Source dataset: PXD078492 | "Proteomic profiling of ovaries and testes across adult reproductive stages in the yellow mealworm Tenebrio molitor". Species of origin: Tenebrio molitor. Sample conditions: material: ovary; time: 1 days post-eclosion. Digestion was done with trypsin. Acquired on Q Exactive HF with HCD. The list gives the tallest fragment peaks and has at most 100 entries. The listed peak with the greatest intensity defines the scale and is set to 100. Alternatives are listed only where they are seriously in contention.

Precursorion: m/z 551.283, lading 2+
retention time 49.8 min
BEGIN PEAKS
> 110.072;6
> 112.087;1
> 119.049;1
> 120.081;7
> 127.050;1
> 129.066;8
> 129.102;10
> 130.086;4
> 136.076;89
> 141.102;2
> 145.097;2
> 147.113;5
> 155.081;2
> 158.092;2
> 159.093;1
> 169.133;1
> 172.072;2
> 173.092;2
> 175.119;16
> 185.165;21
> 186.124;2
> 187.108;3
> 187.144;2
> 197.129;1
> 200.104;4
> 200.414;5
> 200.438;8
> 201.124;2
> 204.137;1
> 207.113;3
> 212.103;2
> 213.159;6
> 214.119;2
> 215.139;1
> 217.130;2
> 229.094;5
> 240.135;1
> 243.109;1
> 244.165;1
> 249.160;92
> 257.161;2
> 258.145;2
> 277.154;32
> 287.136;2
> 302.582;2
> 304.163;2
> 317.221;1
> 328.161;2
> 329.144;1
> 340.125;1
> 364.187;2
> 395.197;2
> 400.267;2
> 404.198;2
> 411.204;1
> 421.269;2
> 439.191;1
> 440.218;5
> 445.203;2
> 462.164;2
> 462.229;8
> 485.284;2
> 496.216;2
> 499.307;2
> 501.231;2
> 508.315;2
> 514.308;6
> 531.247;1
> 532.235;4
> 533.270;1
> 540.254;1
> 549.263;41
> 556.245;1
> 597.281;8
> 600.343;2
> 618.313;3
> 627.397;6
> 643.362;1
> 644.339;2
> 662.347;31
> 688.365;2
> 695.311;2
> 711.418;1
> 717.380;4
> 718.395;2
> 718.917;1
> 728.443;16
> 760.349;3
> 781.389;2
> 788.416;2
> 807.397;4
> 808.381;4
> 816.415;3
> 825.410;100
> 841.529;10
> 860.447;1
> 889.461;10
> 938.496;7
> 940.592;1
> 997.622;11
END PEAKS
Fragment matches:
175.119,y1 +R
304.163,y2 +E
462.229,y4 +GT
549.263,y5 +S
662.347,y6 +L
825.410,y7 +Y
938.496,y8 +I
277.154,b2 +YI
440.218,b3 +Y
158.092,y1-NH3
287.136,y2-NH3
445.203,y4-NH3
531.247,y5-H2O
532.235,y5-NH3
644.339,y6-H2O
807.397,y7-H2O
808.381,y7-NH3
249.160,a2
201.124,internal LS
240.135,internal LSG-H2O
258.145,internal LSG
364.187,internal YLS
112.087,R-NH3 immonium
136.076,Y immonium
Peptide matches:
#1 YIYLSGTER (prob. 0.99)
PTMs: none; Molecular formula: C50H76N12O16; Bond coverage: 7 of 8; Observed mass: 1100.551 Da; Order not fixed by the main ion series: G6-T7